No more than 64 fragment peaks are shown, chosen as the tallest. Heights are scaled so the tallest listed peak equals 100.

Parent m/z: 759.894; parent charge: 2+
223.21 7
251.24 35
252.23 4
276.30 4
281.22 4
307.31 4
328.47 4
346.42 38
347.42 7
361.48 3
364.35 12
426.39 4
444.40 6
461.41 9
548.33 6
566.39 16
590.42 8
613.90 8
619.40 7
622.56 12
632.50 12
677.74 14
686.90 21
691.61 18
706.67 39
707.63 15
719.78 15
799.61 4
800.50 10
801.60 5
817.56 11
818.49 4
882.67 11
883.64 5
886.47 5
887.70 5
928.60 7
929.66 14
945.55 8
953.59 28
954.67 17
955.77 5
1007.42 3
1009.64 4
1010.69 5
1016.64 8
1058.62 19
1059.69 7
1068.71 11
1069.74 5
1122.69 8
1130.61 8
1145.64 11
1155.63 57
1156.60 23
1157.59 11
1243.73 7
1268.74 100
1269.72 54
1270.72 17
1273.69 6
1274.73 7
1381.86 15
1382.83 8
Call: HLISDAYEESKVK (0.99)
Modifications: none
Elemental formula: C67H107N17O23
Monoisotopic mass: 1517.7726 Da
Share of listed intensity explained: 66%
Backbone bonds with an ion: 11 of 12
Neutral mass: 1517.773 Da
Order not shown by the fragments: V12-K13
Fragment annotation: 461.41: y(4), 590.42: y(5) +E, 882.67: y(7) +YE, 953.59: y(8) +A, 1068.71: y(9) +D, 1155.63: y(10) +S, 1268.74: y(11) +I, 1381.86: y(12) +L, 691.61: y(12)^2, 251.24: b(2) +HL, 364.35: b(3) +I, 566.39: b(5) +SD, 800.50: b(7) +AY, 929.66: b(8) +E, 1058.62: b(9) +E, 1145.64: b(10) +S, 1273.69: b(11) +K, 444.40: y(4)-17, 346.42: b(3)-18, 548.33: b(5)-18, 619.40: b(6)-18, 223.21: a(2), 801.60: b(7) iso1, 883.64: y(7) iso1, 954.67: y(8) iso1, 1059.69: b(9) iso1, 1069.74: y(9) iso1, 1156.60: y(10) iso1, 1269.72: y(11) iso1, 1382.83: y(12) iso1

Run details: The digest was prepared with trypsin. The instrument in this experiment was LTQ Orbitrap Velos. Low-resolution MS/MS; allow 0.5 m/z on fragment masses.